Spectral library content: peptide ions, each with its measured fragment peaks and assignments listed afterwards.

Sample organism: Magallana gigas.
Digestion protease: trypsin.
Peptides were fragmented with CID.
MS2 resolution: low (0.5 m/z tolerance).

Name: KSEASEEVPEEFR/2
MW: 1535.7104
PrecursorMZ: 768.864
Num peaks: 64
309.19 2
322.23 23 y2
323.27 2
345.36 2 b3
416.30 3 b4
451.36 7 y3
485.26 3 b5-H2O
503.32 2 b5
596.40 2
597.31 2
614.33 3 b6-H2O
615.35 3
632.44 6 b6
633.40 2 b6 isotope
660.38 3 y5-NH3
677.44 100 y5
678.43 21 y5 isotope
696.09 3
705.30 7
714.47 2
725.39 3
732.31 2
733.33 2
742.34 2
743.33 9 b7-H2O
744.63 6
750.38 5
751.39 12
759.96 40 prec-H2O++
760.56 14
761.37 3 b7
776.47 5 y6
777.55 2 y6 isotope
824.36 2
825.34 2
832.52 3 a8
842.42 8 b8-H2O
843.50 5
860.44 40 b8
861.46 11 b8 isotope
887.53 3 y7-H2O
905.50 23 y7
906.48 6 y7 isotope
1016.49 2 y8-H2O
1034.53 13 y8
1035.51 5 y8 isotope
1086.52 5 b10
1087.62 3 b10 isotope
1121.59 22 y9
1122.68 8 y9 isotope
1192.59 17 y10
1193.59 7 y10 isotope
1197.56 3 b11-H2O
1198.59 3
1215.55 22 b11
1216.59 9 b11 isotope
1303.58 2 y11-H2O
1321.56 10 y11
1322.63 5 y11 isotope
1362.57 3 b12
1390.56 4 y12-H2O
1391.73 2
1408.63 27 y12
1409.65 17 y12 isotope
Chance of being right: 99%

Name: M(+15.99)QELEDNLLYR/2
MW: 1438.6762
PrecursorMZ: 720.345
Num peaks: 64
259.21 10 b2-NH3
276.12 22 b2
296.05 7
338.26 60 y2
341.17 11
405.19 44 b3
451.39 44 y3
452.48 8 y3 isotope
518.27 35 b4
564.50 12 y4
606.53 7
638.59 9
645.21 9
647.26 30 b5
657.07 13
663.33 10
665.65 17
666.48 7
678.44 46 y5
679.61 22 y5 isotope
680.78 8
688.19 45
688.97 22
693.79 10
694.51 9
697.56 13
701.08 14
702.29 22
703.07 85
707.52 11
708.50 31
710.22 13
711.30 59 prec-H2O++
711.95 33
712.61 7
762.29 18 b6
763.38 7 b6 isotope
771.16 7
772.64 12
792.49 8
793.50 73 y6
794.53 22 y6 isotope
832.56 12
858.74 7
922.53 100 y7
923.49 34 y7 isotope
971.65 7 b8-H2O
972.41 11 b8-NH3
989.39 19 b8
990.40 9 b8 isotope
1035.63 97 y8
1036.72 31 y8 isotope
1038.56 8
1085.43 19 b9-NH3
1102.47 27 b9
1103.51 17 b9 isotope
1146.71 12 y9-H2O
1147.71 7 y9-H2O isotope
1164.62 68 y9
1165.59 25 y9 isotope
1248.49 10 b10-NH3
1265.45 20
1266.45 9
1292.58 7 y10
Chance of being right: 99%